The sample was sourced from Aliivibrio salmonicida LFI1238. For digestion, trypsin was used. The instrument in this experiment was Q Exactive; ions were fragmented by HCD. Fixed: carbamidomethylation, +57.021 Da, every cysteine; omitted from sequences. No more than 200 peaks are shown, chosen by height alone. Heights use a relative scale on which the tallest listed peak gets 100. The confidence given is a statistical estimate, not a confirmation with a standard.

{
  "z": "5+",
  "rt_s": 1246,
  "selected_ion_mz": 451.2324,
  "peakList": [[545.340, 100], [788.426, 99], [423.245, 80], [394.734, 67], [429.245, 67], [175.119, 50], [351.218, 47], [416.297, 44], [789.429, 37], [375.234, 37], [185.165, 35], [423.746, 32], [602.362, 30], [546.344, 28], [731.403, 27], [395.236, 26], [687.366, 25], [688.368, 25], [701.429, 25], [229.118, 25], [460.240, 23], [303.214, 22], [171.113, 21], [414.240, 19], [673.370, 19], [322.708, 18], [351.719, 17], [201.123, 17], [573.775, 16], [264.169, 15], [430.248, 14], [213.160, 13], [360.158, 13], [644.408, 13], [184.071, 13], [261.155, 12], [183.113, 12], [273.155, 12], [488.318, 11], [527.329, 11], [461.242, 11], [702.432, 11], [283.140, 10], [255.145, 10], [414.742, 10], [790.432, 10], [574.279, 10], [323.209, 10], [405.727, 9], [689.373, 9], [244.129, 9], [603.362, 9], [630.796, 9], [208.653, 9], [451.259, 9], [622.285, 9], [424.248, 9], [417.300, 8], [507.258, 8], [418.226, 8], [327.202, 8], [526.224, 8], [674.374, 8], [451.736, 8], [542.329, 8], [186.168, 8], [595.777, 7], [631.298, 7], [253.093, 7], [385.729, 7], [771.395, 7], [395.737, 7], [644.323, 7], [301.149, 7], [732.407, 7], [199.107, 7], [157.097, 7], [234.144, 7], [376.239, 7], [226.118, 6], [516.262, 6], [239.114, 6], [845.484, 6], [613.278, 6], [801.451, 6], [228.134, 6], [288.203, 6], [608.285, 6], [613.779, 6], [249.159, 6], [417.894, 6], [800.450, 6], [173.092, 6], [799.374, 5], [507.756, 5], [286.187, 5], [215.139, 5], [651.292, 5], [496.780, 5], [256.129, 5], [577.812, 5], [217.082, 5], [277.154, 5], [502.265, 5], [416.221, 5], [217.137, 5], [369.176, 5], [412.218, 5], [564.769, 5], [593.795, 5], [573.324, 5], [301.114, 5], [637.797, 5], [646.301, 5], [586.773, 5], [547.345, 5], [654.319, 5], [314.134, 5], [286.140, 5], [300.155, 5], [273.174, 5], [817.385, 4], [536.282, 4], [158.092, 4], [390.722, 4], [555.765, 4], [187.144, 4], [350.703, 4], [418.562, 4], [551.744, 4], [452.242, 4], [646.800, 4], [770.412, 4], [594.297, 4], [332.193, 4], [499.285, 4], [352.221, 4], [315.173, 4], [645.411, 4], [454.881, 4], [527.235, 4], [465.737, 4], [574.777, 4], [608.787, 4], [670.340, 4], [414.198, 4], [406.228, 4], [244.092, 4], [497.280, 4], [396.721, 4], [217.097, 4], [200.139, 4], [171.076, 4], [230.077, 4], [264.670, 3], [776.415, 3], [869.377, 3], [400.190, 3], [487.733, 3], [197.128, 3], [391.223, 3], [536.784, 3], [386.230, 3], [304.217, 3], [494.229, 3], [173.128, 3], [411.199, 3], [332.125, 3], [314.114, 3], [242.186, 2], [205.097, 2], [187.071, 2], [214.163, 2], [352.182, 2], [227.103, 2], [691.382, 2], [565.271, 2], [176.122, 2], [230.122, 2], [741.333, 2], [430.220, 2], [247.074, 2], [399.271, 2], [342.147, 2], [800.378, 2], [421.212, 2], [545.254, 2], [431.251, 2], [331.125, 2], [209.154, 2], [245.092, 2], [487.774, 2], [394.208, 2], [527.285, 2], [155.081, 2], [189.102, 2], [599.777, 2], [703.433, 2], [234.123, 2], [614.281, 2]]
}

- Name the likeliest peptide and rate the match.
  * ATTHDKYLTDNFGSGVELKR (99%)

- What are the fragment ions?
  y4 545.34
y8++ 423.25
y7++ 394.73
y1 175.12
y6++ 351.22
y3 416.30
y8++ 13C 423.75
y4 13C 546.34
y7++ 13C 395.24
y6 701.43
int. VE 229.12
y2 303.21
y8-H2O++ 414.24
y5++ 322.71
y6++ 13C 351.72
int. VE-CO 201.12
b10++ 573.78
y4-H2O++ 264.17
y5 644.41
y4-H2O 527.33
y6 13C 702.43
y8-H2O++ 13C 414.74
b10++ 13C 574.28
y5++ 13C 323.21
int. DK 244.13
b11++ 630.80
y3++ 208.65
b11-NH3++ 622.29
y8++ 13C2 424.25
y3 13C 417.30
b9-H2O++ 507.26
b5 526.22
b11++ 13C 631.30
int. HD 253.09
y7-H2O++ 385.73
y7++ 13C2 395.74
int. GSGV 301.15
int. GV 157.10
b9++ 516.26
int. TH 239.11
y8 845.48
int. YL-CO 249.16
b2 173.09
b7-H2O 799.37
b9-H2O++ 13C 507.76
y2-NH3 286.19
int. LT 215.14
y9++ 496.78
b3-H2O 256.13
int. TD 217.08
int. YL 277.15
b10-H2O++ 564.77
y4 13C2 547.35
b6 654.32
int. GVE 286.14
y4++ 273.17
b7 817.39
y1-NH3 158.09
int. LT-CO 187.14
y6++ 13C2 352.22
y5 13C 645.41
b8++ 465.74
b10++ 13C2 574.78
y9++ 13C 497.28
y3-NH3++ 200.14
int. DN 230.08
y4-H2O++ 13C 264.67
b7-H2O++ 400.19
int. LT-H2O 197.13
y7-H2O++ 13C 386.23
y2 13C 304.22
b4 411.20
int. LK 242.19
int. FG 205.10
b10-H2O++ 13C 565.27
y1 13C 176.12
int. VE 13C 230.12
y3-NH3 399.27
b7-H2O 13C 800.38
int. TDN 331.13
y3++ 13C 209.15
y9-H2O++ 487.77
b2-H2O 155.08
y6 13C2 703.43
Likely co-fragmented peptide: VLNLPESK/2 at m/z 450.26, with b2 213.16, y2 234.14, b3 327.20, y4 460.24, y5 573.32, y6 687.37, y7 800.45